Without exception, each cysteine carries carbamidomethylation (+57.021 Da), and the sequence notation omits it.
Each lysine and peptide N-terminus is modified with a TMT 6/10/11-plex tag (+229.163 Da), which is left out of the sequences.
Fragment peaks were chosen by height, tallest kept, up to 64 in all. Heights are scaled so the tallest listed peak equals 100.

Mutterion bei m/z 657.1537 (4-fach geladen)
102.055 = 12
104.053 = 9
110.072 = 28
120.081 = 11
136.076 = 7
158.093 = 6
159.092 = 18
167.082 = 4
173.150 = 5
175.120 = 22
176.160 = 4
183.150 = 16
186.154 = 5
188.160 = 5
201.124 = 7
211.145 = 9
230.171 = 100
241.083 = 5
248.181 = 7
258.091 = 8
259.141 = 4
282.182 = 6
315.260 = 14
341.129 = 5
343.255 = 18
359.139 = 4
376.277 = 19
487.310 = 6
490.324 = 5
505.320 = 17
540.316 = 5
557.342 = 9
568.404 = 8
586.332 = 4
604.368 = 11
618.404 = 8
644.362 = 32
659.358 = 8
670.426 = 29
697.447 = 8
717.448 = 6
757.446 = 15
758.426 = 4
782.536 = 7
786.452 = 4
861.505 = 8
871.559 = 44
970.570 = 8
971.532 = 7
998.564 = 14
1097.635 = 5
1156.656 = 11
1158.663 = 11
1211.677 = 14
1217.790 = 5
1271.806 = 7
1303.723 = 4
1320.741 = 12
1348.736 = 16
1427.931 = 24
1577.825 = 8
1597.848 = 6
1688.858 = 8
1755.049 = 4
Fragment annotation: 102.055 imm. E, 230.171 whole tag, 376.277 y1, 487.310 y2-18, 505.320 y2, 659.358 b4, 758.426 b5, 871.559 y5, 1755.049 b12
Sequence: NSVEVALNKLLDPIREK
Conf.: 90%
Explained intensity: 28%
Cleavages seen: 5 of 16
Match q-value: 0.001
Organism: Homo sapiens
Neutral mass: 2624.586 Da
Order not shown by the fragments: N1-E4, A6-D12, P13-R15

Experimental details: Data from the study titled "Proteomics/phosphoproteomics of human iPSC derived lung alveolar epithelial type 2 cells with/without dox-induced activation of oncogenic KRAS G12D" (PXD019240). Sampled organism(s): Homo sapiens. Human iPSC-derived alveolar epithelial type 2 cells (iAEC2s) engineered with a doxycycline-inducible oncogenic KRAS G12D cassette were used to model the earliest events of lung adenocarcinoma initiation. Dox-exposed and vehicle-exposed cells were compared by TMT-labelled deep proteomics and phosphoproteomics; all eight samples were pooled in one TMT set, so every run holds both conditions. Enzyme used for proteolysis: trypsin. Data acquired on Q Exactive HF-X. Charge deconvolution was applied to those fragments whose charge was readable.